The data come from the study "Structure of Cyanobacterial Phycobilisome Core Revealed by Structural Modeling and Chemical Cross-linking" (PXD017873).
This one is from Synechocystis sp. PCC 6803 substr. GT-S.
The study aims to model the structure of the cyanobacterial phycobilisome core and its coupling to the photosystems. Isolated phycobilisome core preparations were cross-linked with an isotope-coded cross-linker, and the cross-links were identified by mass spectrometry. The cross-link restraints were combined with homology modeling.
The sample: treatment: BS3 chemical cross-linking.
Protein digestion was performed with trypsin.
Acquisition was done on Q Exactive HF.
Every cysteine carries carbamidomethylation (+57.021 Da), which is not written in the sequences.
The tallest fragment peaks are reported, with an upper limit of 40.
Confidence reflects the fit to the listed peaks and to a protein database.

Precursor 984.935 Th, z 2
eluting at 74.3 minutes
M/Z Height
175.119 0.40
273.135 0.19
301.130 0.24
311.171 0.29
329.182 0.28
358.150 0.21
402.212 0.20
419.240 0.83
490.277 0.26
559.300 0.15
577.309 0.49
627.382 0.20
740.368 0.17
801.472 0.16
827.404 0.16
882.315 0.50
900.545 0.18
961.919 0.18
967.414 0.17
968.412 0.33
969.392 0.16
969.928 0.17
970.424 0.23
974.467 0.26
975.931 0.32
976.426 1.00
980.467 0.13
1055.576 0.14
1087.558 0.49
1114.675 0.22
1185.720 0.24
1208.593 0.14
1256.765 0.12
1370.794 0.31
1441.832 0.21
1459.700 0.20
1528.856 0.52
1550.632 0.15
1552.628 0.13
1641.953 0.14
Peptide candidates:
1) NWGMQQDLFSYSAPFR plus a sodium ion in place of a proton (+21.982 Da), site not determined, probability 90%
Species: Synechocystis sp.
Ions assigned:
* 175.119 = y1
* 273.135 = a2
* 301.130 = b2
* 358.150 = b3
* 402.212 = y3-NH3
* 419.240 = y3
* 490.277 = y4
* 559.300 = y5-H2O
* 577.309 = y5
* 740.368 = y6
* 827.404 = y7
* 882.315 = b7
* 974.467 = y8
* 975.931 = parent-H2O++
* 976.426 = parent-NH3++
* 1087.558 = y9
* 1550.632 = b13